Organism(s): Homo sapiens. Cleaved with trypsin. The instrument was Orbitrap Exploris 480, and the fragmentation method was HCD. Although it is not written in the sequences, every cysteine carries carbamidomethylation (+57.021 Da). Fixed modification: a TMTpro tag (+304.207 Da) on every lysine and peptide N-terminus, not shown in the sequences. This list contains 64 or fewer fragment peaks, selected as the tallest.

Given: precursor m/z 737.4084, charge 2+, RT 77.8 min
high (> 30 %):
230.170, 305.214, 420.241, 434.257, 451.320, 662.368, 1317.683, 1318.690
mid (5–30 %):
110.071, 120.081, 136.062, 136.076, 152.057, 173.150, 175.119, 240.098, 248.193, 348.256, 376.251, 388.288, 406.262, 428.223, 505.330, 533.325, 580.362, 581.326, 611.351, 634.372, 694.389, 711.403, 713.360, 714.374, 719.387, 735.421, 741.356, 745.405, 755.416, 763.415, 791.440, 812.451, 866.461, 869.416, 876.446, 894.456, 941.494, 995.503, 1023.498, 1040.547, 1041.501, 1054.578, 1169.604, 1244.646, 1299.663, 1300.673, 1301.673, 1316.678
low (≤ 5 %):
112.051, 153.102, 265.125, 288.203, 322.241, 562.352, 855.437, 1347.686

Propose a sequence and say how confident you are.
DIETMEK
Confidence: 0.99

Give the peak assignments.
mz,ion
451.32,y(1)
580.36,y(2)
711.40,y(3)
812.45,y(4)
941.49,y(5)
1054.58,y(6)
420.24,b(1)
533.33,b(2)
662.37,b(3)
763.42,b(4)
894.46,b(5)
1023.50,b(6)
562.35,y(2)-H2O
745.41,b(4)-H2O
876.45,b(5)-H2O
505.33,a(2)
634.37,a(3)
735.42,a(4)
866.46,a(5)
995.50,a(6)
305.21,whole tag

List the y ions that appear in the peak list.
y1, y2, y3, y4, y5 and y6.